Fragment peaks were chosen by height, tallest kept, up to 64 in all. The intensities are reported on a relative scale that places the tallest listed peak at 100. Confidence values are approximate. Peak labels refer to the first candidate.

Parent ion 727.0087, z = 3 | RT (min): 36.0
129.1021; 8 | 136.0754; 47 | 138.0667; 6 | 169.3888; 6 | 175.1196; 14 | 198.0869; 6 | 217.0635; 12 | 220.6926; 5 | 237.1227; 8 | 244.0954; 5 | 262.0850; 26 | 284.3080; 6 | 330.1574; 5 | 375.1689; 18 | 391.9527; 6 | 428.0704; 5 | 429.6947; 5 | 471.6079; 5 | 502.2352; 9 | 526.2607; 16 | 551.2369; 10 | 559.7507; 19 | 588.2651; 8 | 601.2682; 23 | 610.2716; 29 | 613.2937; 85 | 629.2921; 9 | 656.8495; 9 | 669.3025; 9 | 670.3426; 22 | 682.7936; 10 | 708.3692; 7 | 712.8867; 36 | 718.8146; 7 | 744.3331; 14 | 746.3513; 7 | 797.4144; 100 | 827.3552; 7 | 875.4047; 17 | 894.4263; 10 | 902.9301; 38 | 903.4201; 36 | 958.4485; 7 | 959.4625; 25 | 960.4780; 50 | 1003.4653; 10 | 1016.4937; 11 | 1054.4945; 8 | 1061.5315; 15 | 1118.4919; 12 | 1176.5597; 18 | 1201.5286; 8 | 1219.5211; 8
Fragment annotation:
- 175.1196: y1 +R
- 526.2607: y4 +SYT
- 613.2937: y5 +S
- 797.4144: y7 +AL
- 960.4780: y8 +Y
- 1061.5315: y9 +T
- 1176.5597: y10 +D
- 902.9301: y15++
- 959.4625: y16++ +I
- 1016.4937: y17++ +N
- 262.0850: b2 +M(+15.99)N
- 375.1689: b3 +I
- 746.3513: b6 +SRQ
- 875.4047: b7 +E
- 1003.4653: b8 +Q
- 502.2352: b8++
- 1118.4919: b9 +D
- 559.7507: b9++
- 1219.5211: b10 +T
- 610.2716: b10++
- 708.3692: y6-H2O
- 894.4263: y15-NH3++
- 198.0869: b2-CH4SO
- 601.2682: b5-NH3
- 429.6947: b7-NH3++
- 1054.4945: b9-CH4SO
- 551.2369: b9-NH3++
- 1201.5286: b10-H2O
- 682.7936: b11-H2O++
- 718.8146: b12-NH3++
- 136.0754: imm. Y
Putative IDs:
#1 M(+15.99)NISRQEQDTYALSSYTR (confidence 0.99)
Chemical formula: C90H143N27O34S; Theoretical neutral mass: 2178.0011 Da; Backbone bonds with an ion: 12 of 17; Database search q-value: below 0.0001; Observed mass: 2178.004 Da; Stretches of unproven order: S4-Q6, A12-L13, S15-T17

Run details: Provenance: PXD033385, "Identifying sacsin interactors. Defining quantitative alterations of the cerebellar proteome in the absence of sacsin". Organisms in this study: Homo sapiens and Mus musculus. Protease used: trypsin. The data were collected using HCD fragmentation.